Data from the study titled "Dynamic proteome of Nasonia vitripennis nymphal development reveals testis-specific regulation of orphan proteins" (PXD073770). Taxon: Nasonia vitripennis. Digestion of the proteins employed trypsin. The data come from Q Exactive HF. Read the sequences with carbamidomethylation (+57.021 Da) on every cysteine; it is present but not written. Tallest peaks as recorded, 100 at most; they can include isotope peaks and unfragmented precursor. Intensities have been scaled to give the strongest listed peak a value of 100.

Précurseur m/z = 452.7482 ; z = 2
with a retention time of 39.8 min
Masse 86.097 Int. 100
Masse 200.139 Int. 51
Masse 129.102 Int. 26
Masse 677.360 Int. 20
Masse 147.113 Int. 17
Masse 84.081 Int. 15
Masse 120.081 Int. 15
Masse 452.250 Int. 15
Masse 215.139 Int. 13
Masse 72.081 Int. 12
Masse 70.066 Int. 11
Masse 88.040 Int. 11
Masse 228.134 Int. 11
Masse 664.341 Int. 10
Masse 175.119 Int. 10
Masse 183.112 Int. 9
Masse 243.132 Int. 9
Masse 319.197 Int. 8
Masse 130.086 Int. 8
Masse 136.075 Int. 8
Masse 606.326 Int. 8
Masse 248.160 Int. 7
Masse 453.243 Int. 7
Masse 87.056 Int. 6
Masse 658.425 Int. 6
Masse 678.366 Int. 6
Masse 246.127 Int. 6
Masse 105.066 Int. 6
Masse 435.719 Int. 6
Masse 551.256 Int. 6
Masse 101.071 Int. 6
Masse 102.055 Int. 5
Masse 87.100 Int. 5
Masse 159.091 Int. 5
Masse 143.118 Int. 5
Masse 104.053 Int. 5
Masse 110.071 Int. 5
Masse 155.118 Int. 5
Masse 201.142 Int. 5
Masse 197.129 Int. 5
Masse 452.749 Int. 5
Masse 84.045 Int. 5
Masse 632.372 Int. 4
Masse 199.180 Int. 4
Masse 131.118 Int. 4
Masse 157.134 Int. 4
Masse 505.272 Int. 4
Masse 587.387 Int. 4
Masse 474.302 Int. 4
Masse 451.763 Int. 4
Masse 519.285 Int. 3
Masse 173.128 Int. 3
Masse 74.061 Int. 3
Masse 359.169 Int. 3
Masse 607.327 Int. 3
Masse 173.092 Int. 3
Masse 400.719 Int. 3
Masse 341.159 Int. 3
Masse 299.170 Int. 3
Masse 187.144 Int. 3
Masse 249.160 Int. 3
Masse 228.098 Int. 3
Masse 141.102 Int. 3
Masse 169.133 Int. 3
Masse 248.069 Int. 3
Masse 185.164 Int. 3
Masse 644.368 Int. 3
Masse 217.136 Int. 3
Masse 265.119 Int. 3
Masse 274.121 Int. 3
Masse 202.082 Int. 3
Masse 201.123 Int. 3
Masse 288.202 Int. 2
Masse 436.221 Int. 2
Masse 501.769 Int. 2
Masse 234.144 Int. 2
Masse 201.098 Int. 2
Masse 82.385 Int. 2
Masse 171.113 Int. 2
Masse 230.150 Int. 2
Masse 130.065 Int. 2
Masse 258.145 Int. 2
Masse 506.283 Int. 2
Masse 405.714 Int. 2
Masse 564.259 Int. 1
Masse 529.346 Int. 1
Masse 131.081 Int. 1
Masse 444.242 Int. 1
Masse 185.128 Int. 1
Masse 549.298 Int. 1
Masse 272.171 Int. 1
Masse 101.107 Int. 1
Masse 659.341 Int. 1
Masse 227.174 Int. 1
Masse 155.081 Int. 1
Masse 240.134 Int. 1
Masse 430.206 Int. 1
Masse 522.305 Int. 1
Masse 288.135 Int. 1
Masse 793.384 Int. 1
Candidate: NLATWATK
P(correct): 99%
Mods: none
Formula: C41H65N11O12
Calculated monoisotopic mass: 903.4814 Da
Backbone bonds with an ion: 6 of 7
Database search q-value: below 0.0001
Observed mass: 903.482 Da
Peak labels: 147.113: y_1 +K, 248.160: y_2 +T, 319.197: y_3 +A, 505.272: y_4 +W, 606.326: y_5 +T, 677.360: y_6 +A, 228.134: b_2 +NL, 299.170: b_3 +A, 129.102: y_1-H2O, 130.086: y_1-NH3, 230.150: y_2-H2O, 87.056: a_1, 200.139: a_2, 452.749: prec²⁺, 155.081: internal AT-H2O, 157.134: internal LA-CO, 173.092: internal AT, 185.128: internal LA, 288.135: internal TW, 341.159: internal ATW-H2O, 359.169: internal ATW, 430.206: internal ATWA, 74.061: immonium T, 84.081: immonium K-NH3, 86.097: immonium L/I, 101.107: immonium K, 159.091: immonium W, 87.100: immonium L/I isotope, 201.142: a_2 isotope, 607.327: y_5 isotope, 678.366: y_6 isotope